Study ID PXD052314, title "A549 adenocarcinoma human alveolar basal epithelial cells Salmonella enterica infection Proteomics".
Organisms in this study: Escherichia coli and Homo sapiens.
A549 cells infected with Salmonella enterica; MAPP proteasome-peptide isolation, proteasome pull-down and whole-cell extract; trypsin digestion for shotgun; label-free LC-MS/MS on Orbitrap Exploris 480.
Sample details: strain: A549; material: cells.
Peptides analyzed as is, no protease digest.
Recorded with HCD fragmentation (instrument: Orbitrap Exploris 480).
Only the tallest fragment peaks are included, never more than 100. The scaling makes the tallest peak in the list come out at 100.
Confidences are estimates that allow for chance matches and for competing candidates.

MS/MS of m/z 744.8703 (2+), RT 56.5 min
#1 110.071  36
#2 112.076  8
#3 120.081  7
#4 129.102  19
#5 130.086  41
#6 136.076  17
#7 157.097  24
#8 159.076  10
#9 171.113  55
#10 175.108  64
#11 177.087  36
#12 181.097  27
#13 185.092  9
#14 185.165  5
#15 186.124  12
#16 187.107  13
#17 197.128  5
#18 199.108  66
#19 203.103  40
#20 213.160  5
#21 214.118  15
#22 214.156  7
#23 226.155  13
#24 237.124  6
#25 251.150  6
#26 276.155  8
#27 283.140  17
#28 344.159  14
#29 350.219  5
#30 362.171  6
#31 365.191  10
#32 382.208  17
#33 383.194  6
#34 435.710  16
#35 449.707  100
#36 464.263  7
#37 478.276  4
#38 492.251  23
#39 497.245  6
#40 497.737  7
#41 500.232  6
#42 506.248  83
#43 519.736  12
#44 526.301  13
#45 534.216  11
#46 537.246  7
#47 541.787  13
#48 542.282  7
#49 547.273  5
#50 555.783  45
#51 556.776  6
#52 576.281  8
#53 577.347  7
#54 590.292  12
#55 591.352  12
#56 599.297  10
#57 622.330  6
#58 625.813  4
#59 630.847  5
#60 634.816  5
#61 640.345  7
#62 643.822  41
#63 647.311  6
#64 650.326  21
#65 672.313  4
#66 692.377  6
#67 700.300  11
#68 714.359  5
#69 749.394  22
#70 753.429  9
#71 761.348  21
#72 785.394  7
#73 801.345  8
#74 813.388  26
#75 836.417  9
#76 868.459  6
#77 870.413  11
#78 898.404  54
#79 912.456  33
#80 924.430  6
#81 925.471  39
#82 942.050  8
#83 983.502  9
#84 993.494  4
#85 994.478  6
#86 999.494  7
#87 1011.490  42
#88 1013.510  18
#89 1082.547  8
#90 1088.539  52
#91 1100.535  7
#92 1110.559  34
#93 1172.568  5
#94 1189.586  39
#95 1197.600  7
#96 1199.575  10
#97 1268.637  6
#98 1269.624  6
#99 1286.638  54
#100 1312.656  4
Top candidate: TTPTYGDLNHLVSA
Certainty: 0.99
Competing matches: -
Precursor error: +0.3 ppm | Explained intensity: 33% | Backbone bonds with an ion: 10 of 13 | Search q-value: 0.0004
Ion assignments:
m/z 110.071: immonium H
m/z 136.076: immonium Y
m/z 159.076: y2-18
m/z 175.108: a2
m/z 177.087: y2
m/z 185.092: b2-18
m/z 203.103: b2
m/z 276.155: y3
m/z 344.159: internal-PTY-18
m/z 350.219: internal-HLV
m/z 362.171: internal-PTY
m/z 365.191: internal-LNH
m/z 383.194: b4-18
m/z 464.263: internal-NHLV
m/z 478.276: internal-LNHL
m/z 526.301: y5
m/z 534.216: internal-PTYGD
m/z 622.330: y6-18
m/z 634.816: y12-18(2+)
m/z 640.345: y6
m/z 643.822: y12(2+)
m/z 753.429: y7
m/z 868.459: y8
m/z 925.471: y9
m/z 1088.539: y10
m/z 1172.568: y11-17
m/z 1189.586: y11
m/z 1268.637: y12-18
m/z 1269.624: y12-17
m/z 1286.638: y12
m/z 1312.656: b12